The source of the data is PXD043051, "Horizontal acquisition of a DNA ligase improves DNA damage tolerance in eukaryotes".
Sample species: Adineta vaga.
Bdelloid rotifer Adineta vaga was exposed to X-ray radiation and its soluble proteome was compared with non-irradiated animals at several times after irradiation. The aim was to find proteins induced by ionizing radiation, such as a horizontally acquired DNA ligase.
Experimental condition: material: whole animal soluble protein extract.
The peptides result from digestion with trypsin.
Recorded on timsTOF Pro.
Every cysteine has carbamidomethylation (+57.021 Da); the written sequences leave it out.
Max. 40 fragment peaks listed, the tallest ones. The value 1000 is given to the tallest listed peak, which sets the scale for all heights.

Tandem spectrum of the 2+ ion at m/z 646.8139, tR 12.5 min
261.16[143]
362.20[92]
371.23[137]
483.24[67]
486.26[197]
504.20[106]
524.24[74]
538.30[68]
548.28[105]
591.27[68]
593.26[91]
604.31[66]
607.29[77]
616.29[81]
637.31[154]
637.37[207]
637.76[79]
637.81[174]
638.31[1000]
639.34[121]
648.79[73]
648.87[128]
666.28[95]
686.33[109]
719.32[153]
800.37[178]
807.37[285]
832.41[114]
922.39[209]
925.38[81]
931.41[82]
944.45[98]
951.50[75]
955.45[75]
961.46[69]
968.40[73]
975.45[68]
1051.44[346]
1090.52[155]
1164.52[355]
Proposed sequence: KLEEEGNTGMGK
Reliability: probable, 90%
Modifications: none; Chemical formula: C52H89N15O21S; Theoretical neutral mass: 1291.6078 Da; Intensity explained: 27%; From protein: Uncharacterized protein (XAT740_LOCUS51129, A0A816CY53); Protein positions: 328-339
Peaks accounted for:
1164.52  y11
1051.44  y10
922.39  y9
800.37  b7
637.81  p-H2O++
371.23  b3
686.33  b6
607.29  y6